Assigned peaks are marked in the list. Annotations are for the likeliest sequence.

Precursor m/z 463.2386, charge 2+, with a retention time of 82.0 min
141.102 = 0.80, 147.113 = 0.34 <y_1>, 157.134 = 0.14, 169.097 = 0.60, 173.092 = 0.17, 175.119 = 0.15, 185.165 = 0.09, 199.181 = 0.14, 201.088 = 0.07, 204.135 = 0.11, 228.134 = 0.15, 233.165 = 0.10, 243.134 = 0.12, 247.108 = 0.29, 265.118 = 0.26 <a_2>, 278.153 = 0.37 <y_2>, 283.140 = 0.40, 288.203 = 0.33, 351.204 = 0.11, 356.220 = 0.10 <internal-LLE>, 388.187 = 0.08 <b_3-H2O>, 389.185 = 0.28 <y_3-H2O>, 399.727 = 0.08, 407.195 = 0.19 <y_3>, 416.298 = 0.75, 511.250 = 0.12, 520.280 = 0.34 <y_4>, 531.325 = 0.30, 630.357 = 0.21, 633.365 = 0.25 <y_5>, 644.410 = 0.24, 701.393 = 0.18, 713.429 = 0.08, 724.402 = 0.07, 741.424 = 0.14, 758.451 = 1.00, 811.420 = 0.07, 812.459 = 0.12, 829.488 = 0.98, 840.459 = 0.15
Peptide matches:
* EYLLEMK (confidence 99%)
Elemental formula: C42H68N8O13S; Mass error: -0.0 ppm; Cleavages seen: 5 of 6; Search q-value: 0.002; Neutral mass: 924.463 Da

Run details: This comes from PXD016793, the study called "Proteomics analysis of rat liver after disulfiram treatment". Species sampled: Rattus norvegicus. Sample details: strain: Sprague-Dawley; material: liver; treatment: disulfiram; dose: 100 mg/kg body weight; medium: standard diet; time: 12 weeks. Proteolysis: trypsin. Mass spectrometer Q Exactive, fragmentation HCD.